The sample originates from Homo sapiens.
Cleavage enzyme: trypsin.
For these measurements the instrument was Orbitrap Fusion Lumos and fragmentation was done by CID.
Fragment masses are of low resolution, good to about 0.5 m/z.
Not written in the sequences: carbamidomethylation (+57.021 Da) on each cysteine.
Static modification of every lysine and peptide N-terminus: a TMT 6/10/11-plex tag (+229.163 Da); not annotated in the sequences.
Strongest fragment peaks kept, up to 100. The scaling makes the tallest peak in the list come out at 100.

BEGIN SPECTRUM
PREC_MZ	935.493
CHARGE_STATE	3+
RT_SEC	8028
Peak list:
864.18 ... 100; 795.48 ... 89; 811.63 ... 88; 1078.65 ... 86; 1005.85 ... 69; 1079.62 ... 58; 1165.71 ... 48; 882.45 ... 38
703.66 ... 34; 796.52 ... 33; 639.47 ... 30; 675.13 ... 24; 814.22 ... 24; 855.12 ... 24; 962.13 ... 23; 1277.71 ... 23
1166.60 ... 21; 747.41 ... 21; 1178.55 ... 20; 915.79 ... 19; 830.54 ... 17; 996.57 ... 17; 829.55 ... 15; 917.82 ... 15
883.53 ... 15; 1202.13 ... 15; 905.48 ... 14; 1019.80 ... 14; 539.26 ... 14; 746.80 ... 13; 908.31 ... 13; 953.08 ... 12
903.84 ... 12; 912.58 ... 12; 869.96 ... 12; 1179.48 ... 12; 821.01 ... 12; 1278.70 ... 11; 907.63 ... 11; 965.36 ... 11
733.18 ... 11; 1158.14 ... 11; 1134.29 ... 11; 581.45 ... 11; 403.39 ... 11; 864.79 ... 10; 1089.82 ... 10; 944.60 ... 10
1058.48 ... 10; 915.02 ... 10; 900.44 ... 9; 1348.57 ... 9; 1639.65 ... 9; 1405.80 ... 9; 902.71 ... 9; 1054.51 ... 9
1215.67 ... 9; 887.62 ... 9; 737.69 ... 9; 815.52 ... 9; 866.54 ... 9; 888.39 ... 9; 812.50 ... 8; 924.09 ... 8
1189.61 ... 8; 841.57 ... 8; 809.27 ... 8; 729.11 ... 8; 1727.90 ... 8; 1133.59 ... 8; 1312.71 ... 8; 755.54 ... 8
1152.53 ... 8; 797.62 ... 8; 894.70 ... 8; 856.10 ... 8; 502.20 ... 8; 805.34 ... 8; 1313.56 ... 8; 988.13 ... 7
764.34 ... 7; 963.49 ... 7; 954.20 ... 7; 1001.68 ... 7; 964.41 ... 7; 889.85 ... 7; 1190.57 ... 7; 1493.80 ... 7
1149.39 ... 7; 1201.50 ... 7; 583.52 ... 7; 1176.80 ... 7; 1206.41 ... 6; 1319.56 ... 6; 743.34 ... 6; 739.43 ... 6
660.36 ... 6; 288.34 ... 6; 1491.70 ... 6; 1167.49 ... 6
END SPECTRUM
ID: IDTTSSASWVAGSFSPVSPPVVDLR
Match probability: 0.99
PTMs: only the fixed ones
Monoisotopic mass: 2803.4595 Da
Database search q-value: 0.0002
Precursor neutral mass: 2803.457 Da
Residues the ladder does not order: I1-T4, S6-A7, S8-W9, P20-V21, L24-R25
Peak annotations: 288.34 is y2, 403.39 is y3, 502.20 is y4, 660.36 is b4, 703.66 is b12++, 729.11 is y14++, 746.80 is b13++, 747.41 is b5, 755.54 is y15-H2O++, 764.34 is y15++, 795.48 is y7, 796.52 is y7 isotope, 811.63 is b14-H2O++, 814.22 is y16++, 855.12 is b15-H2O++, 864.18 is b15++, 882.45 is y8, 883.53 is y8 isotope, 905.48 is b7, 912.58 is b16++, 953.08 is b17-H2O++, 962.13 is b17++, 963.49 is y9-H2O, 996.57 is b18-H2O++, 1005.85 is b18++, 1054.51 is b19++, 1078.65 is y10, 1079.62 is y10 isotope, 1165.71 is y11, 1166.60 is y11 isotope, 1178.55 is b9, 1179.48 is b9 isotope, 1201.50 is b22++, 1277.71 is b10, 1278.70 is b10 isotope, 1312.71 is y12, 1313.56 is y12 isotope, 1348.57 is b11, 1405.80 is b12